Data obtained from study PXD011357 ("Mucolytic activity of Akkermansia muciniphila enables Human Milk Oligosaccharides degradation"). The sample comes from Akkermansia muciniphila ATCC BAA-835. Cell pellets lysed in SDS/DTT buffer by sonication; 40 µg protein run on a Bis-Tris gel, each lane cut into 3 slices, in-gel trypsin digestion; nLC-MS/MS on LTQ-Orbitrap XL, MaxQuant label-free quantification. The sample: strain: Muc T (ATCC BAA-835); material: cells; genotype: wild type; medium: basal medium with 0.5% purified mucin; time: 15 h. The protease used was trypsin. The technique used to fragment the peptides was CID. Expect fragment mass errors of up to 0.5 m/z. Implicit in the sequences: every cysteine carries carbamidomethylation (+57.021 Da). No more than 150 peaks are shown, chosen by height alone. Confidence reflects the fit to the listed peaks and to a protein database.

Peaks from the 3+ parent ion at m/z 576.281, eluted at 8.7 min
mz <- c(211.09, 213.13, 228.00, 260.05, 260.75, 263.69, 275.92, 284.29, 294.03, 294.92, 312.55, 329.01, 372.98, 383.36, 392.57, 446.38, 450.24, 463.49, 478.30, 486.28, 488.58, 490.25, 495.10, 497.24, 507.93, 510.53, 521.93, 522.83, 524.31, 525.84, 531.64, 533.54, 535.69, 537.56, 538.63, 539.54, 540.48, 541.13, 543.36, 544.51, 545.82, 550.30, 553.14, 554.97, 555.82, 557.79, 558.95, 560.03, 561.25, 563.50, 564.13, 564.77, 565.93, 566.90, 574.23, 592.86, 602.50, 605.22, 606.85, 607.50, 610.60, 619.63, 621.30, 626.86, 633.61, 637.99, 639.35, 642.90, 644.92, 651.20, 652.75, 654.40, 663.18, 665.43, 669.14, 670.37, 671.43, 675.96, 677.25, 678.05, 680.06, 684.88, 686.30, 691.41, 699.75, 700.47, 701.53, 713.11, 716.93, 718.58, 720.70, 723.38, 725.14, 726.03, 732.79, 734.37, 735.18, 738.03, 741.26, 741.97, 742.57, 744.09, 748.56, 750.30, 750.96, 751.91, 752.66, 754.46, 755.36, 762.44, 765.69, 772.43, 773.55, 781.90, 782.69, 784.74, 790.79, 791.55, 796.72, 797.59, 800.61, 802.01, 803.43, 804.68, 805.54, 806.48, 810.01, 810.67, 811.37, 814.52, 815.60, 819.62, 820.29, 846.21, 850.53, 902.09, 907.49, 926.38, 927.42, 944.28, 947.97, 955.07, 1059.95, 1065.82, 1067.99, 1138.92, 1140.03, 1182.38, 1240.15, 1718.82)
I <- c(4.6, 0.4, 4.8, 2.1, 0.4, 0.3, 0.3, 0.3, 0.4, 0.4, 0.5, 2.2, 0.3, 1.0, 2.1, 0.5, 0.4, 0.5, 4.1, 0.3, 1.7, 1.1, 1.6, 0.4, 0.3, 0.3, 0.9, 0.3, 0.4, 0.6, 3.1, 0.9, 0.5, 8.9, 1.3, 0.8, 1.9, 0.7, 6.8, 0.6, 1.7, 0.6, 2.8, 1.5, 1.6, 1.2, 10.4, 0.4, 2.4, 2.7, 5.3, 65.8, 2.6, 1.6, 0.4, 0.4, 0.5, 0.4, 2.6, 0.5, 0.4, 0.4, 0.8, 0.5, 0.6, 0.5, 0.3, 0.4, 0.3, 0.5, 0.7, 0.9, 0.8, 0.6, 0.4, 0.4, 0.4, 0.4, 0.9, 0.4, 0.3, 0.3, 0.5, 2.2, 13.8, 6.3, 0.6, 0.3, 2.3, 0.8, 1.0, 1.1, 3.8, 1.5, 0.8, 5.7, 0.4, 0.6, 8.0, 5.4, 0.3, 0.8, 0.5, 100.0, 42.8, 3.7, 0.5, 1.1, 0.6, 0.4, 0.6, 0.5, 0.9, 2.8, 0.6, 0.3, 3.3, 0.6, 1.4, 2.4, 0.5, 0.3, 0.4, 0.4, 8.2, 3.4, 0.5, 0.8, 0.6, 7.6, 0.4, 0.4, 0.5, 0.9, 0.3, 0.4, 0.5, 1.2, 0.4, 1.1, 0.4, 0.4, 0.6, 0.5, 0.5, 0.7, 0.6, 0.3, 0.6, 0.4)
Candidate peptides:
  VQTGEQEGDEKHELK, 99%
Elemental formula: C71H115N21O29; Theoretical neutral mass: 1725.8170 Da; Intensity explained: 42%; Source protein: AsmA-like C-terminal domain-containing protein (Amuc_1639, B2UM15); Neutral mass: 1725.821 Da
Peak labels:
- y2, 260.05
- y8²⁺, 478.30
- y10²⁺, 606.85
- y12²⁺, 699.75
- y13²⁺, 750.30
- y14²⁺, 814.52
- b2, 228.00
- b3, 329.01
- b13²⁺, 734.37
- b14²⁺, 790.79
- y13-H2O²⁺, 741.26
- y14-H2O²⁺, 805.54
- b2-NH3, 211.09
- b14-H2O²⁺, 781.90
- b10²⁺ or y14-H2O³⁺, 537.56